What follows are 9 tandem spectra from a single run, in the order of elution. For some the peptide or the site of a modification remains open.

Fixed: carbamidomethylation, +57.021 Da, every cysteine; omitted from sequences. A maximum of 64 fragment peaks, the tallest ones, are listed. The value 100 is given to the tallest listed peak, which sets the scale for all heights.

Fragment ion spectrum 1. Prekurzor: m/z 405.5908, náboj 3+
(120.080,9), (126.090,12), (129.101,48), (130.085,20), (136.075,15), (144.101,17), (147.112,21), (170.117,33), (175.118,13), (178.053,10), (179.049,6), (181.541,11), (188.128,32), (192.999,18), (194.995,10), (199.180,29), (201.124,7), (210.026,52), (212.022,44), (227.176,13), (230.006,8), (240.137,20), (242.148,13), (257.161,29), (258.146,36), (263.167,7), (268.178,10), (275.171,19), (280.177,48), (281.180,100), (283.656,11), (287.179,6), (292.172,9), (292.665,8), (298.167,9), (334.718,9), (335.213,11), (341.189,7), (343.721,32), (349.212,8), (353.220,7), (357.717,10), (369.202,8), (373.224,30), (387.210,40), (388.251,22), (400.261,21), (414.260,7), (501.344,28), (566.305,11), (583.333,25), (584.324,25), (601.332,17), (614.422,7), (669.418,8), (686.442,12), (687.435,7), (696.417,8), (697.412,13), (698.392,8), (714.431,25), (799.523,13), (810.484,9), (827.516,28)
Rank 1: KRQTSILIQK - 0.99
Annotation: 129.101 y1-H2O; 130.085 y1-NH3; 147.112 y1; 257.161 y2-H2O; 258.146 y2-NH3; 268.178 b2-NH3; 275.171 y2; 292.172 b5-H2O(2+); 292.665 b5-NH3(2+); 357.717 b6(2+); 388.251 y3; 414.260 b7(2+); 501.344 y4; 583.333 b5-H2O; 584.324 b5-NH3; 601.332 b5; 614.422 y5; 696.417 b6-H2O; 697.412 b6-NH3; 714.431 b6; 810.484 b7-NH3; 827.516 b7

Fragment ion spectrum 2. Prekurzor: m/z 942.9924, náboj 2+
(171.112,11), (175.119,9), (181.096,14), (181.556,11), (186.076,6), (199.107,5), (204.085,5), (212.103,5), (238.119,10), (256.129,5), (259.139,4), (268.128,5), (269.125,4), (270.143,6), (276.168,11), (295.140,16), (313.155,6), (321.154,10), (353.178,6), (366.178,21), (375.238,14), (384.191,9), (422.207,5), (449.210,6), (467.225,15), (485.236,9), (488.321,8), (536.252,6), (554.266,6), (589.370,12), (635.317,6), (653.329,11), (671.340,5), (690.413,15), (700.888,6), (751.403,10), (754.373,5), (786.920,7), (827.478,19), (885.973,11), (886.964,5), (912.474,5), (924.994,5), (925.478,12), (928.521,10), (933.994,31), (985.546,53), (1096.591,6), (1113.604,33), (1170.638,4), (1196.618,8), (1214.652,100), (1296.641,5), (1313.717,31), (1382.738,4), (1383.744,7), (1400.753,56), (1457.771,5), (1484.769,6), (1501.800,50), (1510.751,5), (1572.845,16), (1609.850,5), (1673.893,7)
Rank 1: GGPTATSVTQGTHTTLVTR - 0.99
Annotation: 171.112 int. PT-CO; 175.119 y1; 181.096 int. PT-H2O; 199.107 int. PT; 212.103 b3; 238.119 int. GPT-H2O; 256.129 int. GPT; 259.139 y2-NH3; 270.143 int. PTA; 276.168 y2; 295.140 b4-H2O; 313.155 b4; 366.178 b5-H2O; 375.238 y3; 384.191 b5; 467.225 b6-H2O; 485.236 b6; 488.321 y4; 554.266 b7-H2O; 589.370 y5; 653.329 b8-H2O; 671.340 b8; 690.413 y6; 700.888 y13(2+); 751.403 y14(2+); 754.373 b9-H2O; 786.920 y15(2+); 827.478 y7; 885.973 y17(2+); 928.521 y8; 933.994 p-H2O(2+); 985.546 y9; 1096.591 y10-NH3; 1113.604 y10; 1214.652 y11; 1296.641 b14; 1313.717 y12; 1382.738 y13-H2O; 1383.744 y13-NH3; 1400.753 y13; 1484.769 y14-NH3; 1501.800 y14; 1510.751 b16; 1572.845 y15; 1609.850 b17; 1673.893 y16

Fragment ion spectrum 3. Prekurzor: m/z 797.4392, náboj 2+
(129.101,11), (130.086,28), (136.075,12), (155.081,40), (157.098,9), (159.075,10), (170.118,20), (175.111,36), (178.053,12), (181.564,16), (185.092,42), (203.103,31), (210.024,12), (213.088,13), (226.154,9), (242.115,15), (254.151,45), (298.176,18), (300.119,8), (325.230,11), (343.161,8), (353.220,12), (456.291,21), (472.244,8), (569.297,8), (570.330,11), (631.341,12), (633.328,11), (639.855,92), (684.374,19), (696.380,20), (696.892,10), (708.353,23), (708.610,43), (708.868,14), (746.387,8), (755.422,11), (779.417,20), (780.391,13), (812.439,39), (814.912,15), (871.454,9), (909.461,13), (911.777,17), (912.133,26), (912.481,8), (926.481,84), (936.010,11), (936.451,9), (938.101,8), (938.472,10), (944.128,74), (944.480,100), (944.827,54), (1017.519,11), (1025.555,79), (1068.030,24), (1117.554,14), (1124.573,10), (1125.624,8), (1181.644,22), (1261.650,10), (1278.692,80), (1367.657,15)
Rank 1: TTLPGVVNGANNPAIR - 0.99
Annotation: 185.092 b2-H2O; 203.103 b2; 254.151 int. PGV; 298.176 b3-H2O; 353.220 int. PGVV; 456.291 y4; 570.330 y5; 631.341 y13-NH3(2+); 639.855 y13(2+); 684.374 y6; 696.380 y14(2+); 755.422 y7; 812.439 y8; 909.461 y9-NH3; 926.481 y9; 1025.555 y10; 1181.644 y12; 1261.650 y13-NH3; 1278.692 y13

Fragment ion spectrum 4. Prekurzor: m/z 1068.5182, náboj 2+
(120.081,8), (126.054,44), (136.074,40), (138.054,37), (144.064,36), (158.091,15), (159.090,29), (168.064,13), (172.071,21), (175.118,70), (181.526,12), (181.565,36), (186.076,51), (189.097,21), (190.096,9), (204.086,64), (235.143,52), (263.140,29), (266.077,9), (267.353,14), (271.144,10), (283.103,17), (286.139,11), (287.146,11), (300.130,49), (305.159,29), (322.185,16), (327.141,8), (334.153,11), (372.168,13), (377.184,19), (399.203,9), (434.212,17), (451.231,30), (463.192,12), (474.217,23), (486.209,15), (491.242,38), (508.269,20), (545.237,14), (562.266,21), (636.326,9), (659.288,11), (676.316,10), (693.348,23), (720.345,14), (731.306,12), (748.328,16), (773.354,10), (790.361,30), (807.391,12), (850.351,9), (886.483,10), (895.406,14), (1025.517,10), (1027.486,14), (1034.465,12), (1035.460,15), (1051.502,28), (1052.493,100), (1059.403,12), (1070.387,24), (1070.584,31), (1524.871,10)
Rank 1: unknown

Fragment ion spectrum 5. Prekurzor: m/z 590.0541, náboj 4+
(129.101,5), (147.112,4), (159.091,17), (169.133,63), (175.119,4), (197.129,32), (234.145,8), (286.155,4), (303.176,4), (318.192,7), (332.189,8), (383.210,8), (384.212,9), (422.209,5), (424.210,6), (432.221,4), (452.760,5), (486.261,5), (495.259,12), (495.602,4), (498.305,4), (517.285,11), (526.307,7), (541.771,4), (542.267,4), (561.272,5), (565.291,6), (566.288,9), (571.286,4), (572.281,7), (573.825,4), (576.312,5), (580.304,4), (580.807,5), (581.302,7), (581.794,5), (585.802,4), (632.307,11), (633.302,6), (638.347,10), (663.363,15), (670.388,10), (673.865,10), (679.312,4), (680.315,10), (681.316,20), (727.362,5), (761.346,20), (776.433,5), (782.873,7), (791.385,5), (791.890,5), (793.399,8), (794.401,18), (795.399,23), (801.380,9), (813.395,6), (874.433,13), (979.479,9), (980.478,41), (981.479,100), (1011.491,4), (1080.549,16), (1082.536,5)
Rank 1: RLQQHIQELEAHLEAEEGAR - 0.99
Annotation: 175.119 y1; 286.155 y3-NH3; 303.176 y3; 332.189 b5(2+); 432.221 y4; 452.760 b7(2+); 495.259 b12(3+); 517.285 b8(2+); 526.307 b4; 541.771 y10(2+); 561.272 y5; 573.825 b9(2+); 585.802 p-NH3(4+); 632.307 y6; 638.347 b10(2+); 663.363 b5; 673.865 b11(2+); 727.362 y13(2+); 761.346 y7; 782.873 y14-NH3(2+); 791.385 y14(2+); 791.890 y14(2+) iso1; 874.433 y8; 980.478 y17(2+); 1011.491 y9; 1082.536 y10

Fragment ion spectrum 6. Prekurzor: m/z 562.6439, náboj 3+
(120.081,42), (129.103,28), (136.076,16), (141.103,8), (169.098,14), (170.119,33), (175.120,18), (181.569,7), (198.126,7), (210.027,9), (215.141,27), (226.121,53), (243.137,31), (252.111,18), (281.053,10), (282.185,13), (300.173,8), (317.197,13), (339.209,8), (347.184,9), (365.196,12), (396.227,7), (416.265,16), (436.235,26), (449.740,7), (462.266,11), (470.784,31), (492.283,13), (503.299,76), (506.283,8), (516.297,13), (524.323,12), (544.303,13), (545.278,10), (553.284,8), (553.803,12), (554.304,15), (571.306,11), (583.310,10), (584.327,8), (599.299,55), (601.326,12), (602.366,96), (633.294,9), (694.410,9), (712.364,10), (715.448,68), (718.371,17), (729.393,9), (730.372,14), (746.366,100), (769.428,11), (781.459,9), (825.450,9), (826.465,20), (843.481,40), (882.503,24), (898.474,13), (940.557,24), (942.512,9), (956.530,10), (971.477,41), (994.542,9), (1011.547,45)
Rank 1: HNIAYFPQIVSVAAR - 0.99
Annotation: 120.081 immonium F; 136.076 immonium Y; 175.120 y1; 198.126 int. PQ-CO; 226.121 int. PQ; 252.111 b2; 300.173 y3-NH3; 317.197 y3; 347.184 b3-H2O; 365.196 b3; 416.265 y4; 436.235 b4; 462.266 y9-NH3(2+); 470.784 y9(2+); 503.299 y5; 571.306 a5; 583.310 b10-H2O(2+); 599.299 b5; 602.366 y6; 715.448 y7; 718.371 a6; 746.366 b6; 940.557 y9; 971.477 b8

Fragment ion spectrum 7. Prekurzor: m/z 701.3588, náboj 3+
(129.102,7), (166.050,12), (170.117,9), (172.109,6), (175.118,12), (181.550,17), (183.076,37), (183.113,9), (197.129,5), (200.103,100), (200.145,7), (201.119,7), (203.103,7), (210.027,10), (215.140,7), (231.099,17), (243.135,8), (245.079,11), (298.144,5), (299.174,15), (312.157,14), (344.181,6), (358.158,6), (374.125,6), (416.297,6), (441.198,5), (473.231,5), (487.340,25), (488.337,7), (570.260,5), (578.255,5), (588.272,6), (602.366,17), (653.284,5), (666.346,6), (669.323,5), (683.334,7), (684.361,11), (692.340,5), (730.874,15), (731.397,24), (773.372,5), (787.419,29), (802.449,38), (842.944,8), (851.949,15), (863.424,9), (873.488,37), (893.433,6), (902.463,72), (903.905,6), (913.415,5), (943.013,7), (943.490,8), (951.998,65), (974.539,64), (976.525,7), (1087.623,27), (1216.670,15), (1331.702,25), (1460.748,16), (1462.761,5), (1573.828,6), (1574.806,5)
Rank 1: AQVTELEDELTAAEDAKLR - 0.99
Annotation: 172.109 a2; 175.118 y1; 183.076 b2-NH3; 197.129 int. LT-H2O; 200.103 b2; 200.145 y3-NH3(2+); 203.103 int. TE-CO; 215.140 int. LT; 231.099 int. TE; 243.135 int. EL; 245.079 int. ED; 299.174 b3; 374.125 int. EDE; 416.297 y3; 473.231 int. TELE; 487.340 y4; 602.366 y5; 666.346 y12(2+); 730.874 y13(2+); 787.419 y14(2+); 802.449 y7; 842.944 y15-H2O(2+); 851.949 y15(2+); 873.488 y8; 902.463 y16(2+); 943.490 y17-NH3(2+); 951.998 y17(2+); 974.539 y9; 1087.623 y10; 1216.670 y11; 1331.702 y12; 1460.748 y13; 1573.828 y14

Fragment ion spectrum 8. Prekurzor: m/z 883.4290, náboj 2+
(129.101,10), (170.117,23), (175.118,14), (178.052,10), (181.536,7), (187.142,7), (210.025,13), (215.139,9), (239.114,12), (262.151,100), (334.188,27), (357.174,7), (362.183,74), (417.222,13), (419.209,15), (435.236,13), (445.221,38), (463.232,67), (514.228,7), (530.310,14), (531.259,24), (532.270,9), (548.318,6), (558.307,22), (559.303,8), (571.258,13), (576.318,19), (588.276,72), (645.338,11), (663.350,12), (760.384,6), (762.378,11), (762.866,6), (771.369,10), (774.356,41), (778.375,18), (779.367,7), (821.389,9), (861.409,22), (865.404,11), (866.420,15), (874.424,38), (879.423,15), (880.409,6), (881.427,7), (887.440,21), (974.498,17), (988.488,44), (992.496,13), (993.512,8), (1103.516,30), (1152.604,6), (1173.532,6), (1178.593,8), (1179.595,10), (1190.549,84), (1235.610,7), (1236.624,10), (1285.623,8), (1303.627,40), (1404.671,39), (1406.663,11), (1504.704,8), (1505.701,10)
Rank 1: (pyro)-QLHTLSDTLWGPGDSR - 0.99
Annotation: 175.118 y1; 215.139 int. TL; 239.114 int. HT; 262.151 y2; 334.188 a3; 362.183 b3; 435.236 a4; 445.221 b4-H2O; 463.232 b4; 514.228 y5-NH3; 531.259 y5; 548.318 a5; 558.307 b5-H2O; 576.318 b5; 588.276 y6; 645.338 b6-H2O; 663.350 b6; 762.378 y14-H2O(2+); 762.866 y14-NH3(2+); 771.369 y14(2+); 774.356 y7; 778.375 b7; 861.409 b8-H2O; 874.424 p-H2O(2+); 879.423 b8; 887.440 y8; 974.498 b9-H2O; 988.488 y9; 992.496 b9; 1103.516 y10; 1173.532 y11-NH3; 1178.593 b10; 1179.595 b10 iso1; 1190.549 y11; 1235.610 b11; 1236.624 b11 iso1; 1285.623 y12-H2O; 1303.627 y12; 1404.671 y13; 1504.704 b14; 1505.701 b14 iso1

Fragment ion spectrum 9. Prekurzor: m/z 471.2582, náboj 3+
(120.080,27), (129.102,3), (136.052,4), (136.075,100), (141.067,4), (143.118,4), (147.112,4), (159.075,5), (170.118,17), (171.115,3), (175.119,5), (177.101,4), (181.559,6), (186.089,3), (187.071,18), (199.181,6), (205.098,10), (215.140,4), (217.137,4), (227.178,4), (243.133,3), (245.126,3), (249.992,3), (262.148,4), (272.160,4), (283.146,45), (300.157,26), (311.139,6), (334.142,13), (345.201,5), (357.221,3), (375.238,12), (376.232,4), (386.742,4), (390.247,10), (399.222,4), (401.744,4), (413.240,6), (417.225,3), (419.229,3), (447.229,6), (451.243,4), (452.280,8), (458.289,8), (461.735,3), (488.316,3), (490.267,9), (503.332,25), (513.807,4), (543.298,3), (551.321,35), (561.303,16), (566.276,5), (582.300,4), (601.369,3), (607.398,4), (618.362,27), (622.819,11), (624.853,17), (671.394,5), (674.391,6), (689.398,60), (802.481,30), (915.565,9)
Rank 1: YFGELLADLSRK - 0.99
Annotation: 120.080 immonium F; 129.102 y1-H2O; 136.075 immonium Y; 147.112 y1; 187.071 int. GE; 199.181 int. LL-CO; 205.098 int. FG; 215.140 int. EL-CO; 227.178 int. LL; 243.133 int. EL; 283.146 a2; 300.157 int. GEL; 311.139 b2; 334.142 int. FGE; 345.201 y6(2+); 390.247 y3; 401.744 y7(2+); 413.240 int. GELL; 447.229 int. FGEL; 458.289 y8(2+); 503.332 y4; 513.807 y9-H2O(2+); 551.321 y10(2+); 618.362 y5; 624.853 y11(2+); 671.394 y6-H2O; 689.398 y6; 802.481 y7; 915.565 y8

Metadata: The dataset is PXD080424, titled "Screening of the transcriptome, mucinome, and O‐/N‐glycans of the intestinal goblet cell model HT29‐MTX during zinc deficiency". The biological material was derived from Homo sapiens. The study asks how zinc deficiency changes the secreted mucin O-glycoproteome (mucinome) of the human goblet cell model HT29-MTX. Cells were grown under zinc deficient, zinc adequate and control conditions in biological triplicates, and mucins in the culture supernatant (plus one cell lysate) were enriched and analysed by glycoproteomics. Proteolytic enzyme: trypsin. Setup: Orbitrap Eclipse, HCD.